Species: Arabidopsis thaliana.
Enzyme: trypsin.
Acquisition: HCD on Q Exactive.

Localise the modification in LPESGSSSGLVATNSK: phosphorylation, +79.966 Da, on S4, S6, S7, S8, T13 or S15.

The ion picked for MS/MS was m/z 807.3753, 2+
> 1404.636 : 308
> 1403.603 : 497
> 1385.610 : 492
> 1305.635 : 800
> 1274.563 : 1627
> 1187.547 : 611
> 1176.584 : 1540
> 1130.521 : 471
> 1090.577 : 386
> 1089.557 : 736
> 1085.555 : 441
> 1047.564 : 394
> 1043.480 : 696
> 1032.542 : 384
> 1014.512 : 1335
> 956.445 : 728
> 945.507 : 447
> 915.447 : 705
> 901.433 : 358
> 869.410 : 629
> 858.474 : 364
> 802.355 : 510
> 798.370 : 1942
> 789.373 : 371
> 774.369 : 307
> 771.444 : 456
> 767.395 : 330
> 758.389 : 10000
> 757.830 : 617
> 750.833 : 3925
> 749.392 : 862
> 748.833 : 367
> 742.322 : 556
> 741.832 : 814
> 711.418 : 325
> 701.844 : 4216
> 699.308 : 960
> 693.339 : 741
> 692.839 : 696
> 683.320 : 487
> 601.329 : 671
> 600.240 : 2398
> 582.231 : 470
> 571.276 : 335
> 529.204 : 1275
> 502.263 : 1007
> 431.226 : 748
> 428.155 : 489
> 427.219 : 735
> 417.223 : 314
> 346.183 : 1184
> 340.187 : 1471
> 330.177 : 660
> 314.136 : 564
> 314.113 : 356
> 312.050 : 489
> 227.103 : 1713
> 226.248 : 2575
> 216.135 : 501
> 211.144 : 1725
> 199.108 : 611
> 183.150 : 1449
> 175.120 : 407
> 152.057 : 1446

The position is S15, as in LPESGSSSGLVATNS[Phospho]K. What is seen for y2 at 314.113 and y3 at 428.155 fits S15 and does not fit T13. Fits S15, not S8: y4 at 529.204, y5 at 600.240 and b11 at 1014.512. The evidence from y4 at 529.204, y5 at 600.240 and b11 at 1014.512 fits S15 and not S7.

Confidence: confident
Matched peaks: 314.113 -> y2; 428.155 -> y3; 529.204 -> y4; 600.240 -> y5; 699.308 -> y6; 869.410 -> y8; 956.445 -> y9; 1043.480 -> y10; 1130.521 -> y11; 1274.563 -> y13; 1403.603 -> y14; 750.833 -> y15++; 211.144 -> b2; 340.187 -> b3; 427.219 -> b4; 571.276 -> b6; 802.355 -> b9; 915.447 -> b10; 1014.512 -> b11; 1085.555 -> b12; 216.135 -> y2-H3PO4; 330.177 -> y3-H3PO4; 431.226 -> y4-H3PO4; 502.263 -> y5-H3PO4; 582.231 -> y5-H2O; 601.329 -> y6-H3PO4; 771.444 -> y8-H3PO4; 858.474 -> y9-H3PO4; 945.507 -> y10-H3PO4; 1032.542 -> y11-H3PO4; 1089.557 -> y12-H3PO4; 1176.584 -> y13-H3PO4; 1305.635 -> y14-H3PO4; 1385.610 -> y14-H2O; 701.844 -> y15-H3PO4++; 741.832 -> y15-H2O++; 742.322 -> y15-NH3++; 183.150 -> a2; 774.369 -> a9; 758.389 -> prec-H3PO4++; 798.370 -> prec-H2O++; 199.108 -> int(PE-CO); 227.103 -> int(PE); 314.136 -> int(PES)